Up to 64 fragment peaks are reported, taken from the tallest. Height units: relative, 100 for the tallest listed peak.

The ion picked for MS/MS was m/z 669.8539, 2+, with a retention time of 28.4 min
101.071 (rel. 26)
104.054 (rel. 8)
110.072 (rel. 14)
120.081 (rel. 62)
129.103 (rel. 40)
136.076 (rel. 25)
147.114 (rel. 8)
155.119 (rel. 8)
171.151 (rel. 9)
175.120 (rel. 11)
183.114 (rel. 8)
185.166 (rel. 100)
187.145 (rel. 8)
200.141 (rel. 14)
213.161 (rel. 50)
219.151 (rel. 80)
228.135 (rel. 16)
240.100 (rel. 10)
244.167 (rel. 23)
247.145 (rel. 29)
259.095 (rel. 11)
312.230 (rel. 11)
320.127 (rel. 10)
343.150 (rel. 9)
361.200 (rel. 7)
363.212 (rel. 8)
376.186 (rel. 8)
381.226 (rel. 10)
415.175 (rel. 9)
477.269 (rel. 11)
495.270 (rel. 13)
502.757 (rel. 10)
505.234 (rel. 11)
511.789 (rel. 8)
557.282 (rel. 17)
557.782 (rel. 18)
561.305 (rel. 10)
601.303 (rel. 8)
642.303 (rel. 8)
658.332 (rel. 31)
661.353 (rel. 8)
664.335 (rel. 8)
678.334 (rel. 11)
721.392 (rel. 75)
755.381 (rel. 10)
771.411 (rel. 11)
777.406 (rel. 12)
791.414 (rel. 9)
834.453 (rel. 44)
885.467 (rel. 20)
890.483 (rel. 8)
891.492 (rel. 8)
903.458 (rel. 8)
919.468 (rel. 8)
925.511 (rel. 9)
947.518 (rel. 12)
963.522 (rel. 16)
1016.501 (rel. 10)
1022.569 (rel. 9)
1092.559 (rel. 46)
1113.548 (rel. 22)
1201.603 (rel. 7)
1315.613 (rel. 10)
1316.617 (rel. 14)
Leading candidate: FVEELPFTATGK, 99%
Mods: none
Theoretical neutral mass: 1337.6867 Da
Protein: AMP-dependent synthetase/ligase (DEACI_2642, A0A8S0W8Q8)
Species: Acididesulfobacillus acetoxydans
Peak annotations: 219.151 [a2] | 721.392 [y7] | 120.081 [imm(F)] | 1092.559 [y10] | 129.103 [y1-H2O] | 247.145 [b2] | 963.522 [y9] | 505.234 [b4] | 477.269 [y5] | 1016.501 [b9-H2O] | 147.114 [y1] | 376.186 [b3] | 361.200 [y7++]
Probable second peptide in the scan: IVVMKDGFIQQVDSPMNLYNHPK [z=4] - 213.161 [b2] | 244.167 [y2] | 312.230 [b3] | 381.226 [y3] | 495.270 [y4] | 658.332 [y5] | 885.467 [y7] | 890.483 [b8] | 1315.613 [y11]

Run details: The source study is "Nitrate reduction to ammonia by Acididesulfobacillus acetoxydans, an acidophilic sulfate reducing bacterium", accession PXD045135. The sample comes from Acididesulfobacillus acetoxydans. Sample conditions: strain: DSM 29876; material: cells; medium: anoxic basal medium with glycerol and yeast extract; time: mid-exponential phase; treatment: nitrate as electron acceptor (20 mM nitrate). Digestion of the proteins employed trypsin. Spectra from Orbitrap Exploris 480, fragmentation method HCD.